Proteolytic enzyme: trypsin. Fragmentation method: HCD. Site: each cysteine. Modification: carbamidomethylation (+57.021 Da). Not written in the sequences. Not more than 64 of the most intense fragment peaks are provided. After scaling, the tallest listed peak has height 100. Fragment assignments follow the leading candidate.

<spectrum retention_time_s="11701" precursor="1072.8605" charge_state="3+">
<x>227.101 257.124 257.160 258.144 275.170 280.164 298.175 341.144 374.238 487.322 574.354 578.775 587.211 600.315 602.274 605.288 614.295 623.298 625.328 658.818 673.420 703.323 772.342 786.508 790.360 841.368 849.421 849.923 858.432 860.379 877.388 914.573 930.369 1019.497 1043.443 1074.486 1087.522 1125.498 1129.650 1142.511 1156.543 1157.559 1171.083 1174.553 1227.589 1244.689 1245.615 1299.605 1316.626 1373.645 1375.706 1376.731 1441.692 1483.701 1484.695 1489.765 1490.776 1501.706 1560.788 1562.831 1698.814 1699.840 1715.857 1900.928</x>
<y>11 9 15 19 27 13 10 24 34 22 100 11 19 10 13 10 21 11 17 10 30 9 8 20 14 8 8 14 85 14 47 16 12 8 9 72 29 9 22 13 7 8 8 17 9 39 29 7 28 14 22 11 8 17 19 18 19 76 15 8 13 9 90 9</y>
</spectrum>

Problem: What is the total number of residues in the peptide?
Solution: The peptide has 30 residues.

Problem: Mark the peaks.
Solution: 275.170 y2 | 374.238 y3 | 487.322 y4 | 574.354 y5 | 673.420 y6 | 786.508 y7 | 914.573 y8 | 1129.650 y10 | 1244.689 y11 | 1375.706 y12 | 1489.765 y13 | 1715.857 y15 | 858.432 y15^2 | 1900.928 y17 | 602.274 b5 | 703.323 b6 | 790.360 b7 | 877.388 b8 | 1087.522 b10 | 1174.553 b11 | 623.298 b12^2 | 1316.626 b13 | 658.818 b13^2 | 1373.645 b14 | 1501.706 b15 | 257.160 y2-H2O | 258.144 y2-NH3 | 1698.814 y15-NH3 | 849.421 y15-H2O^2 | 849.923 y15-NH3^2 | 772.342 b7-H2O | 1156.543 b11-H2O | 578.775 b11-H2O^2 | 1227.589 b12-H2O | 614.295 b12-H2O^2 | 1299.605 b13-NH3 | 1483.701 b15-H2O | 1484.695 b15-NH3 | 227.101 PE internal | 257.124 QQ internal | 280.164 SPL-H2O internal | 298.175 SPL internal | 341.144 PEN internal | 587.211 PENMD internal | 1490.776 y13 M+1

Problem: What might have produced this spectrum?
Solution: KTQEDTSSPLSAAGQPENMDSQQLVSLVQK (confidence 0.99)

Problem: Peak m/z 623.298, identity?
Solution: The annotation at m/z 623.298 is b12^2, which stands for the first 12 residues (KTQEDTSSPLSA), charge 2+.

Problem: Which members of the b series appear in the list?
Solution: b5, b6, b7, b8, b10, b11, b12, b13, b14 and b15.